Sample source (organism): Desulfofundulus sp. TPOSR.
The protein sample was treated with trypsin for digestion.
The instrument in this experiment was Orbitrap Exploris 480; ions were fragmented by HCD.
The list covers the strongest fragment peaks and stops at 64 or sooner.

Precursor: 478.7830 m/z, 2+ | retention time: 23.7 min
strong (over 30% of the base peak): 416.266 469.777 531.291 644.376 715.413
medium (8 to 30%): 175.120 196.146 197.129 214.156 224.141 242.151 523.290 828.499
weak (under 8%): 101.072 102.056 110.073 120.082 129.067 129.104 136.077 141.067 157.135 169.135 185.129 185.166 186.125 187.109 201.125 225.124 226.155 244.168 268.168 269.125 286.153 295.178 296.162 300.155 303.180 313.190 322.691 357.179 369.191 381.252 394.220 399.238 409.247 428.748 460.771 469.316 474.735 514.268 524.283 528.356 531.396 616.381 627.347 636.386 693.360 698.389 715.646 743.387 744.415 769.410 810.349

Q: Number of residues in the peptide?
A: It has 8 residues.

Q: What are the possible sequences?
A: QLALDLQR (confidence 99%)

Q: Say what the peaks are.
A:
m/z 175.120: y1
m/z 303.180: y2
m/z 416.266: y3
m/z 531.291: y4
m/z 644.376: y5
m/z 322.691: y5^2+
m/z 715.413: y6
m/z 828.499: y7
m/z 242.151: b2
m/z 313.190: b3
m/z 286.153: y2-17
m/z 399.238: y3-17
m/z 514.268: y4-17
m/z 627.347: y5-17
m/z 698.389: y6-17
m/z 224.141: b2-18
m/z 225.124: b2-17
m/z 295.178: b3-18
m/z 296.162: b3-17
m/z 409.247: b4-17
m/z 523.290: b5-18
m/z 101.072: a1
m/z 214.156: a2
m/z 469.777: precursor-18^2+
m/z 157.135: internal LA-28
m/z 185.129: internal LA
m/z 300.155: internal ALD
m/z 357.179: internal DLQ

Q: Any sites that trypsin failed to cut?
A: No missed cleavages.

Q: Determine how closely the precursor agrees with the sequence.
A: m/z (calc) = 478.7798; error = +6.6 ppm.

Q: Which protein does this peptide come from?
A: Stage 0 sporulation protein A homolog (SAMN02745219_02036, A0A1M6HLG3, Desulfofundulus thermosubterraneus), residues 284 to 291.